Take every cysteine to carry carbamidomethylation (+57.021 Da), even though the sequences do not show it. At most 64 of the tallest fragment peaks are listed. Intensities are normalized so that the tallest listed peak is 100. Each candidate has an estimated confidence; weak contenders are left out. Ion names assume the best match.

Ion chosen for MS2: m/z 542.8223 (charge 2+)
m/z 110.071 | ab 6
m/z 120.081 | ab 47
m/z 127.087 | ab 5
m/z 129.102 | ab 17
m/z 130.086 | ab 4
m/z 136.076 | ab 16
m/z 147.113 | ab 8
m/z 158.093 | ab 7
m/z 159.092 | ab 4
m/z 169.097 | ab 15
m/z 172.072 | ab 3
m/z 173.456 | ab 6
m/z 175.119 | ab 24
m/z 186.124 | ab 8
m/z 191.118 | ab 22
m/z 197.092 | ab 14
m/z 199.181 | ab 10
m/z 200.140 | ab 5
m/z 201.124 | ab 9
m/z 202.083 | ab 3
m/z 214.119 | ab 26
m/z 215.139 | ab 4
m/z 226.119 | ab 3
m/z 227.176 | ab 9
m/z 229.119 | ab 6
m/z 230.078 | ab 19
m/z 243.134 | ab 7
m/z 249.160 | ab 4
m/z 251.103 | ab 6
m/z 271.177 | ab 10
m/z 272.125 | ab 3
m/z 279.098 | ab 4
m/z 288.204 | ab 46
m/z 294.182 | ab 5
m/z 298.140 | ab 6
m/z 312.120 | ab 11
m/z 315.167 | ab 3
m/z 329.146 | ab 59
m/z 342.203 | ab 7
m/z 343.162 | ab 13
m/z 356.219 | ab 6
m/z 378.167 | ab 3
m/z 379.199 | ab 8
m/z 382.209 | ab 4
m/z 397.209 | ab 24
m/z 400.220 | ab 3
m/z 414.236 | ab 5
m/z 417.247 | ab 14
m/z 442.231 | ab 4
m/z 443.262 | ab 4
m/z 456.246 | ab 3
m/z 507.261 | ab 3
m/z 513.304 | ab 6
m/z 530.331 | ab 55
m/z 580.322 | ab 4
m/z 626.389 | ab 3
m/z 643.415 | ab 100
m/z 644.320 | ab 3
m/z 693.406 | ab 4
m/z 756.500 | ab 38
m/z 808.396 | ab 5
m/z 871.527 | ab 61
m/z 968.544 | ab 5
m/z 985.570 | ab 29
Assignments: 175.119: y1 +R | 288.204: y2 +L | 417.247: y3 +E | 530.331: y4 +L | 643.415: y5 +I | 756.500: y6 +I | 871.527: y7 +D | 985.570: y8 +N | 214.119: b2 +VN | 329.146: b3 +D | 442.231: b4 +I | 158.093: y1-NH3 | 271.177: y2-NH3 | 400.220: y3-NH3 | 513.304: y4-NH3 | 626.389: y5-NH3 | 968.544: y8-NH3 | 197.092: b2-NH3 | 312.120: b3-NH3 | 186.124: a2 | 414.236: a4 | 199.181: internal II-CO | 201.124: internal DI-CO | 202.083: internal ND-CO | 215.139: internal LE-CO | 227.176: internal II | 229.119: internal DI | 230.078: internal ND | 243.134: internal LE | 342.203: internal DII | 343.162: internal NDI | 356.219: internal ILE | 456.246: internal NDII
ID: VNDIILELR (99%)
Modified residues: none; Monoisotopic mass: 1083.6288 Da; Precursor error: +1.1 ppm; Explained intensity: 71%; Bond coverage: 8 of 8; Observed mass: 1083.630 Da; Residues whose order the peaks leave open: none

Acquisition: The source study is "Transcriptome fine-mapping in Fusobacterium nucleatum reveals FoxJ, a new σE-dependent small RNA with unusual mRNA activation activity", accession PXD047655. Derived from Fusobacterium nucleatum subsp. nucleatum ATCC 23726. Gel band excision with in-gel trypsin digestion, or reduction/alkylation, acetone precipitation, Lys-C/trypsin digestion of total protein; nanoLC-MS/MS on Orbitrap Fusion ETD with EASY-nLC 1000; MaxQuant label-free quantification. Experimental condition: strain: ATCC 23726; material: cells; genome: NZ_CP028109.1. Cleaved with trypsin. The instrument was Orbitrap Fusion, and the fragmentation method was HCD.